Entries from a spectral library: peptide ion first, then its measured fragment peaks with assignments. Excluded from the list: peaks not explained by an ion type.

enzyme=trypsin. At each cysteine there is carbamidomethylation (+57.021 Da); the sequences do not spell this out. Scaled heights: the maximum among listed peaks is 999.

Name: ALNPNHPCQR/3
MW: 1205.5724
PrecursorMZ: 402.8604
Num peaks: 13
212.099 23 int(NP)
258.089 25 int(PC)
340.645 26 y5-NH3++
406.181 36 y6++
446.193 100 y7-NH3++
463.206 113 y3
503.213 95 y8-NH3++
511.728 157 y8++
560.255 999 y4
697.311 652 y5
794.334 24 y6-NH3
811.360 138 y6
908.406 183 y7
Probability correct: 0.99